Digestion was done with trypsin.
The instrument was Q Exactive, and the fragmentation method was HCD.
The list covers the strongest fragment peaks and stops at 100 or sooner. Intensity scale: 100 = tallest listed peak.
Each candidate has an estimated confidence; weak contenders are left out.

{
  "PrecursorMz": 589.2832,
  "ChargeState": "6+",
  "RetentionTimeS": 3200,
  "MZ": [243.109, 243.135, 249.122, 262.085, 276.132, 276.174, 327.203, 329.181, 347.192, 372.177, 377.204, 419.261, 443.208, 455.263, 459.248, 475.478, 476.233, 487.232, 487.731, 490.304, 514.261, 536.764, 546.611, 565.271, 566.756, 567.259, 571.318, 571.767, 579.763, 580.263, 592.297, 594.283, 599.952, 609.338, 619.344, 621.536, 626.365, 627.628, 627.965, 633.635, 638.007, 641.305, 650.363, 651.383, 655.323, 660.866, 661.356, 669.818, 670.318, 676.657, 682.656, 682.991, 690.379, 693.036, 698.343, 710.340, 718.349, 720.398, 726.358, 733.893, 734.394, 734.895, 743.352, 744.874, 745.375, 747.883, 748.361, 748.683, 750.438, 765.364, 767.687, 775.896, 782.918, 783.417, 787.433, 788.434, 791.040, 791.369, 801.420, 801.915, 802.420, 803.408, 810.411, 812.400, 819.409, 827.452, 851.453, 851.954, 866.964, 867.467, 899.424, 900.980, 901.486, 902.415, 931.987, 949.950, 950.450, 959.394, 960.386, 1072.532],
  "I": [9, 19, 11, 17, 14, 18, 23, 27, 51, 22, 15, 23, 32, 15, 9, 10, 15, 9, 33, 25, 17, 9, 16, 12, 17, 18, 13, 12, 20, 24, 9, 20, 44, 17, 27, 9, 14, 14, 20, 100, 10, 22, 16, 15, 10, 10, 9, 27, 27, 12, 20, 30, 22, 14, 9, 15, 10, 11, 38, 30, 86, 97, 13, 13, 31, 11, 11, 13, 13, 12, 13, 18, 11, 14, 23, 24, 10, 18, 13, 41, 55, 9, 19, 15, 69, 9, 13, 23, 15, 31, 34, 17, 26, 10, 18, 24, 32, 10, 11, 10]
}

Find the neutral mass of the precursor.
It is 3529.656 Da, since (m/z − 1.00728) × 6 gives that value.

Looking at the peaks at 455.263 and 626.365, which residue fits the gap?
The spacing of 171.102 matches lysine (K) with carbamylation, whose residue mass is 171.101.

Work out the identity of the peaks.
y_3 at 377.204, y_4 at 514.261, y_6 at 765.364, y_7 at 902.415, y_9 at 1072.532, y_9++ at 536.764, y_11++ at 669.818, y_12++ at 726.358, y_13++ at 775.896, y_14++ at 819.409, y_14+++ at 546.611, y_15++ at 899.424, y_15+++ at 599.952, y_16++ at 949.950, y_16+++ at 633.635, y_17+++ at 682.656, b_3 at 327.203, b_4 at 455.263, b_5 at 626.365, b_13++ at 743.352, y_4-NH3++ at 249.122, y_7-NH3++ at 443.208, b_5-NH3 at 609.338, b_7-NH3 at 810.411, int AGN at 243.109, y_11++ iso1 at 670.318, y_17+++ iso1 at 682.991, y_16++ iso1 at 950.450

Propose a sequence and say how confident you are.
LNVQK[Carbamyl]SNWEAGNTFTC[Carbamidomethyl]SVLHEGLHNHHTEK
Posterior probability: 90%
Other contenders: none in contention

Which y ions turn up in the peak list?
y3, y4, y6, y7, y9, y11, y12, y13, y14, y15, y16 and y17.

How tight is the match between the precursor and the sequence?
The error is +0.3 ppm, given a calculated m/z of 589.2830.

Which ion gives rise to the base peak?
m/z 633.635 is due to y_16+++, that is, the last 16 residues (TCSVLHEGLHNHHTEK), charge 3+.

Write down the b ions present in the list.
b3, b4, b5 and b13.